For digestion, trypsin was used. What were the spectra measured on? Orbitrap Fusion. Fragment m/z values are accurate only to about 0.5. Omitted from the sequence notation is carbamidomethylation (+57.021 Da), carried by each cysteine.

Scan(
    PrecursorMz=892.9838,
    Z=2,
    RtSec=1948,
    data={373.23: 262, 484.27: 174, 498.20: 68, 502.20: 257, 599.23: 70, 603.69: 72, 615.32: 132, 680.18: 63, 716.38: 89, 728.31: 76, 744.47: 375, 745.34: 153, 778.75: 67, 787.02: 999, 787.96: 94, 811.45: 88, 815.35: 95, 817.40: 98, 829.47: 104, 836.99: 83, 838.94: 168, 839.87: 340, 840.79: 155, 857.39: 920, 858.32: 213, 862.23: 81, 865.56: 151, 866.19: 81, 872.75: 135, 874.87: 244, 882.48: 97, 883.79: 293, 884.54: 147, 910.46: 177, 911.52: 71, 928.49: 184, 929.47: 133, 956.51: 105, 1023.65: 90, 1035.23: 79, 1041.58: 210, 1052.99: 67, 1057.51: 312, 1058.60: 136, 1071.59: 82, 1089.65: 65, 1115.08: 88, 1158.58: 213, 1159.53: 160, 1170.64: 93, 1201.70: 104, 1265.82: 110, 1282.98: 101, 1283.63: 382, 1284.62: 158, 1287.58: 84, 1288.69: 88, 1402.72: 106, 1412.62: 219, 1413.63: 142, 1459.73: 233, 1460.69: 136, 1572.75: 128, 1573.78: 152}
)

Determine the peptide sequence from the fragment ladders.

The neutral mass calculated from the precursor m/z 892.9838 and charge 2+ is 1783.953 Da.

y series, read from the C-terminus, starting from water plus a proton (19.018):
y ion 373.23: +354.21 = an unassigned stretch
y ion 502.20: +128.97 = E
y ion 615.32: +113.12 = L/I
y ion 744.47: +129.15 = E
y ion 857.39: +112.92 = L/I
y ion 956.51: +99.12 = V
y ion 1057.51: +101.00 = T
y ion 1158.58: +101.07 = T
y ion 1287.58: +129.00 = E
y ion 1402.72: +115.14 = D
y ion 1459.73: +57.01 = G
y ion 1572.75: +113.02 = L/I
Step from the last y ion to MH+: 212.21 = a gap that could be D + P, or L/I + V

The b series goes from the N-terminus, and its starting value is a proton (1.007):
b ion 498.20: +497.19 = an unassigned stretch
b ion 728.31: +230.11 = a gap that could be D + D, or E + T, or M + V
b ion 829.47: +101.16 = T
b ion 928.49: +99.02 = V
b ion 1041.58: +113.09 = L/I
b ion 1170.64: +129.06 = E
b ion 1283.63: +112.99 = L/I
b ion 1412.62: +128.99 = E
Between the last b ion and the whole peptide (MH+ - H2O): 354.33 = an unassigned stretch

The steps fix (212.21 Da)LGDETTVLELE(354.21 Da), where a mass stands for residues that they leave open. Read L as L or I.

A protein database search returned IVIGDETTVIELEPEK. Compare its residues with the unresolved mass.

Gap 212.21 -> IV (212.152)
Gap 354.21 -> PEK (354.190)
The peptide's calculated mass is 1783.946 Da.

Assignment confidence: 0.99
Assigned peaks: y3 at 373.23 | y4-H2O at 484.27 | b5 at 498.20 | y4 at 502.20 | a6 at 599.23 | y5 at 615.32 | b7 at 728.31 | y6 at 744.47 | y6 M+1 at 745.34 | y14²⁺ at 787.02 | b8-H2O at 811.45 | b8 at 829.47 | y7 at 857.39 | y7 M+1 at 858.32 | prec-H2O²⁺ at 883.79 | b9-H2O at 910.46 | b9-H2O M+1 at 911.52 | b9 at 928.49 | b9 M+1 at 929.47 | y8 at 956.51 | b10 at 1041.58 | y9 at 1057.51 | y9 M+1 at 1058.60 | y10 at 1158.58 | y10 M+1 at 1159.53 | b11 at 1170.64 | b12 at 1283.63 | b12 M+1 at 1284.62 | y11 at 1287.58 | y12 at 1402.72 | b13 at 1412.62 | b13 M+1 at 1413.63 | y13 at 1459.73 | y13 M+1 at 1460.69 | y14 at 1572.75 | y14 M+1 at 1573.78